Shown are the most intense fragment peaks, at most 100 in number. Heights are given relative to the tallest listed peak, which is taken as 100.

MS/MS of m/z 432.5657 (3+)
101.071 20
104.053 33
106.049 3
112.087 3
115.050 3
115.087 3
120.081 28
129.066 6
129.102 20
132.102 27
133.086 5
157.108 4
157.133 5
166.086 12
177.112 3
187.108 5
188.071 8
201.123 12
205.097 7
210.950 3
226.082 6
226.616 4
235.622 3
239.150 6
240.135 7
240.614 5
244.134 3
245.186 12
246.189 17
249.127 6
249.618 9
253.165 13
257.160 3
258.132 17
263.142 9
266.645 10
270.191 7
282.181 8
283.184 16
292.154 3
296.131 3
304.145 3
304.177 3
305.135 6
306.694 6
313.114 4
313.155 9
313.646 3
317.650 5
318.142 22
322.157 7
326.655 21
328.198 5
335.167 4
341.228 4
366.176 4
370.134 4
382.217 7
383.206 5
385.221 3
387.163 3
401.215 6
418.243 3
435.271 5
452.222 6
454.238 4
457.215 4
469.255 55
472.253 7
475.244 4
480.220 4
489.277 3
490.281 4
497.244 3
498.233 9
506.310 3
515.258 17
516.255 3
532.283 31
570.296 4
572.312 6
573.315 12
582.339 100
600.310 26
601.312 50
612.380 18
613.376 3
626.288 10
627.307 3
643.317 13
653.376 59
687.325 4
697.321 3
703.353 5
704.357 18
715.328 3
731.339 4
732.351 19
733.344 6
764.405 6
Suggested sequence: KQGSNQAIRFF
Probability correct: 99%
Elemental formula: C58H90N18O16 | Calculated monoisotopic mass: 1294.6782 Da | Bond coverage: 8 of 10 | Stretches of unproven order: K1-Q2, G3-S4
Ion assignments: 101.071: immonium Q; 112.087: immonium R-17; 120.081: b2-18(2+); 166.086: y1; 226.616: y3-17(2+); 239.150: b2-18; 240.135: b2-17; 249.127: b5-18(2+); 249.618: b5-17(2+); 257.160: b2; 258.132: b5(2+); 313.155: y2; 313.646: b6-17(2+); 322.157: b6(2+); 341.228: AIR internal; 383.206: b4-18; 387.163: QGSN internal; 401.215: b4; 469.255: y3; 497.244: b5-18; 498.233: b5-17; 515.258: b5; 582.339: y4; 626.288: b6-17; 643.317: b6; 653.376: y5; 697.321: b7-17; 764.405: y6-17

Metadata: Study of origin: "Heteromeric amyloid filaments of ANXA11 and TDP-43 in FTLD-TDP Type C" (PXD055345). Derived from Homo sapiens. Conditions of this sample: material: prefrontal cortex, sarkosyl-insoluble filament extract; clinical group: FTLD-TDP type C; extract: sarkosyl-insoluble, chymotrypsin digest; fraction: 1. The proteins were cleaved with chymotrypsin. Instrument = Q Exactive Plus; fragmentation = HCD.